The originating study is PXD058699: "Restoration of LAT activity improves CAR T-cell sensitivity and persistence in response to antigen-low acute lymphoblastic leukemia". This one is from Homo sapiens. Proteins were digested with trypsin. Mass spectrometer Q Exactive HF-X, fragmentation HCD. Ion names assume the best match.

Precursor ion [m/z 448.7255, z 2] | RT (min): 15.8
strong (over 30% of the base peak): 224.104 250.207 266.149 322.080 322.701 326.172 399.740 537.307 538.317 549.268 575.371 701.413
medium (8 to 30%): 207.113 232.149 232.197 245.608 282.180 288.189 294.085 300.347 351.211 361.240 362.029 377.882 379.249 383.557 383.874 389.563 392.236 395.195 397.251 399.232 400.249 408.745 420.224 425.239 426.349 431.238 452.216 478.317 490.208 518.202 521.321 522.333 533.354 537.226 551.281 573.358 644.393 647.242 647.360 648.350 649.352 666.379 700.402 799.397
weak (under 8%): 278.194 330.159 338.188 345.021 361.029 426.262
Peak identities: 224.10 (b_3-H3PO4+), 232.20 (y_2-H2O+), 250.21 (y_2+), 288.19 (y_5++), 294.09 (a_3+), 322.08 (b_3+), 322.70 (y_6-H3PO4++), 326.17 (internal-PVE), 351.21 (y_7-H3PO4++), 361.24 (y_3-H2O+), 379.25 (y_3+), 399.74 (precursor-H3PO4++), 420.22 (b_5-H3PO4+), 425.24 (internal-PVEV), 478.32 (y_4+), 490.21 (a_5+), 518.20 (b_5+), 549.27 (b_6-H3PO4+), 575.37 (y_5+), 644.39 (y_6-H3PO4+), 647.24 (b_6+), 701.41 (y_7-H3PO4+), 799.40 (y_7+)
Assignment: PGS[Phospho]PVEVK[Label:2H(4)] 99%
Modifications: phosphorylation on S3 and a SILAC label on K8
Elemental formula: C36H58[2H]4N9O15P
Monoisotopic mass: 895.4354 Da
Error: +1.2 ppm
Bonds covered: 5 of 7
Taxon: Homo sapiens
Residues the ladder does not order: G2-S3, V7-K8